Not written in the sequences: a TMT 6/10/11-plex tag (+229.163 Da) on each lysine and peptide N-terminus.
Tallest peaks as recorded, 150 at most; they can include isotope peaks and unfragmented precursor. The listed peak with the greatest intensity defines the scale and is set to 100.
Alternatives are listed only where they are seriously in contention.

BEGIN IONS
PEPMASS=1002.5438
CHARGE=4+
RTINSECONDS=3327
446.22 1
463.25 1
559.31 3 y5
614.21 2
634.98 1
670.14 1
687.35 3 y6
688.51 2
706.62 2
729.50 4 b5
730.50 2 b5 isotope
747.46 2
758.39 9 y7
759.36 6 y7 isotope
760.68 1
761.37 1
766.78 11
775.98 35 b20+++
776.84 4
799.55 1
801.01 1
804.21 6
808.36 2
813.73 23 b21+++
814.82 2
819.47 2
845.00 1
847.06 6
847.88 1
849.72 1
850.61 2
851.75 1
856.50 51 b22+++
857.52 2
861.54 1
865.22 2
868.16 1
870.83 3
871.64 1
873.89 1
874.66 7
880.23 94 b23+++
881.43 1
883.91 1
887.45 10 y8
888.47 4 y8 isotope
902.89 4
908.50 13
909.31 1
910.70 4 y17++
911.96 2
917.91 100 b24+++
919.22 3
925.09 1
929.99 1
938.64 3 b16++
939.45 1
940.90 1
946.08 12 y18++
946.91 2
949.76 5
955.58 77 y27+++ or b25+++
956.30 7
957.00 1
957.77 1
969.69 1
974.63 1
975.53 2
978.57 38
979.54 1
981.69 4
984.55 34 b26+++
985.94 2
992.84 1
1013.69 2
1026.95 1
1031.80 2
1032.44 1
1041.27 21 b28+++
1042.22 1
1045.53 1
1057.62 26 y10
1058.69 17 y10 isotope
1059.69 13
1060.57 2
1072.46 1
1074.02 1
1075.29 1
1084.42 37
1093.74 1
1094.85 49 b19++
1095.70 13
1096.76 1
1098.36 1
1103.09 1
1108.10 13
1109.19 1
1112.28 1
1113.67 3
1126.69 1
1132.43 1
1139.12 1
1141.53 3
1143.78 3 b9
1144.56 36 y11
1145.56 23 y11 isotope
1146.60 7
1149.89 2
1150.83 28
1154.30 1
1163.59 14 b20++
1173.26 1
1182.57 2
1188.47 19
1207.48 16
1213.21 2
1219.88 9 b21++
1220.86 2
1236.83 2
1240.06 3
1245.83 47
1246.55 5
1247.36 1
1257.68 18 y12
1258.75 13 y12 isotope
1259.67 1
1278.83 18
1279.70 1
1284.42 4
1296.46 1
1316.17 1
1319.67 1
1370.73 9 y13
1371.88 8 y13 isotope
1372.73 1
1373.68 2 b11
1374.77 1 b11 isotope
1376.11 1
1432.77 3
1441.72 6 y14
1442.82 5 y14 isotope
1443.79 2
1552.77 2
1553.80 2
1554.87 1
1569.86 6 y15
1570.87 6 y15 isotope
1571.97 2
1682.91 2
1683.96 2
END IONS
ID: AALEDTLAETEARFGAQLAHIQALISGIEAQLGDVR 0.99
Mods: only the fixed ones
Elemental formula: C172[13C]4H289N48[15N]O57
Monoisotopic mass: 4006.1326 Da
Backbone bonds with an ion: 17 of 35
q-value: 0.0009
Protein match: Keratin, type I cytoskeletal 19 (KRT19, P08727)
Protein positions: 318-353
Measured neutral mass: 4006.146 Da
Residues whose order the peaks leave open: A1-D5, T6-E9, T10-E11, A12-A16, Q17-L18, G27-I28, L32-R36

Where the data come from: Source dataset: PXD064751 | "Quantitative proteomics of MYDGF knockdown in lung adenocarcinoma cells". The sample is from Homo sapiens. Protein cleavage by trypsin. Acquired on Orbitrap Fusion Lumos with CID. The fragment scans are low resolution (about ±0.5 m/z).